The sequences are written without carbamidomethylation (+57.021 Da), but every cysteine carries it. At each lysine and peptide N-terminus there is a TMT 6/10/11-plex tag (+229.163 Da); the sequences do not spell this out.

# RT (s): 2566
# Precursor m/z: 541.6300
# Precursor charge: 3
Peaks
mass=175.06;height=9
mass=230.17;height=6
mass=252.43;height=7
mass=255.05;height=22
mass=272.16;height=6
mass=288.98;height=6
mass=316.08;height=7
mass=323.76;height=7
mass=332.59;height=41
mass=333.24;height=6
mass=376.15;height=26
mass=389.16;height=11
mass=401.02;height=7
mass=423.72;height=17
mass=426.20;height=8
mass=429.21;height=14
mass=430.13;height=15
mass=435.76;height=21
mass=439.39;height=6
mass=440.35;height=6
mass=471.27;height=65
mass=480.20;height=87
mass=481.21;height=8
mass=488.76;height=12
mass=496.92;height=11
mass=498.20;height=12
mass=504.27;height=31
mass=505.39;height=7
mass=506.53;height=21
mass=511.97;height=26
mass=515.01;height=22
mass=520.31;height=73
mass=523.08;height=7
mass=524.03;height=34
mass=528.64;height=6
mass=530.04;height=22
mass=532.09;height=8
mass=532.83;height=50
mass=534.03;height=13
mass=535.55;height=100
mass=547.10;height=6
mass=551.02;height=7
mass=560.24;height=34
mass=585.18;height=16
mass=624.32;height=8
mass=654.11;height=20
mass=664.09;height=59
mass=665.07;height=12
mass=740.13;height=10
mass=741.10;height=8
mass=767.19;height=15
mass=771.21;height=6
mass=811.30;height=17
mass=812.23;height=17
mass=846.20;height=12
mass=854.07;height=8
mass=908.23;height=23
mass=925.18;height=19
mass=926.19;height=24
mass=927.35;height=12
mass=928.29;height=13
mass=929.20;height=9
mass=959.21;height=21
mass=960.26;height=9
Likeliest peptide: ACIGNTLCQK
Probability correct: 99%
Error: -0.3 ppm
Intensity explained: 45%
Bonds covered: 5 of 9
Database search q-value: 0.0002
Protein match: Ubiquitin-like modifier-activating enzyme 6 (Uba6, Q8C7R4)
Order not fixed by the main ion series: A1-G4, N5-T6
Peak assignments:
mz,ion
252.43,y2²⁺
332.59,y3²⁺
376.15,y1
389.16,y4²⁺
423.72,b6²⁺
471.27,b7-H2O²⁺
480.20,b7²⁺
496.92,y6²⁺
504.27,y2
505.39,y2+i
535.55,precursor-H2O³⁺
560.24,b8²⁺
624.32,b9²⁺
664.09,y3
665.07,y3+i
846.20,b6
959.21,b7
960.26,b7+i

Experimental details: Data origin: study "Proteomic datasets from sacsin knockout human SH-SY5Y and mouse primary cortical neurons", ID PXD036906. Organism(s): Mus musculus. Cleavage enzyme: trypsin. Acquired with CID fragmentation. Fragment tolerance: 0.5 m/z.